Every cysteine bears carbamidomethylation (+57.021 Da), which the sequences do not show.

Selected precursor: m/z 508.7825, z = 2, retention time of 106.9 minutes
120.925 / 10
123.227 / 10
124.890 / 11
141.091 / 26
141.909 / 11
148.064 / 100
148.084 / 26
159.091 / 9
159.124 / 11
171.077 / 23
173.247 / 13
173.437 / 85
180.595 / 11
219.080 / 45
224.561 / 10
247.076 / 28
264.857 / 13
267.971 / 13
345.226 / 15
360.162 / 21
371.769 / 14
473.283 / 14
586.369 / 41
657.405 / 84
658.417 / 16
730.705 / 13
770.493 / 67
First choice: DMLALQGLR [confident, 99%]
PTMs: none
Calculated monoisotopic mass: 1015.5485 Da
Error: +2.0 ppm
Share of listed intensity explained: 42%
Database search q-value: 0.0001
From protein: Coiled-coil domain-containing protein 110 (Ccdc110, Q3V125)
Position in protein: 173-181
Species: Mus musculus
Residues the ladder does not order: D1-M2, G7-R9
Marked peaks:
219.080  a2
247.076  b2
345.226  y3
360.162  b3
473.283  y4
586.369  y5
657.405  y6
770.493  y7

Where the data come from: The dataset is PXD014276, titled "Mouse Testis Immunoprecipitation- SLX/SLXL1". Sample: Mus musculus. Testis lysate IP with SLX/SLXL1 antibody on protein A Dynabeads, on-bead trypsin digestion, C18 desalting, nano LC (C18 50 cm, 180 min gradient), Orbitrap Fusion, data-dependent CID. Sample conditions: material: testis lysate; treatment: SLX/SLXL1 antibody immunoprecipitation. Protein digestion was performed with trypsin. Fragmentation: HCD.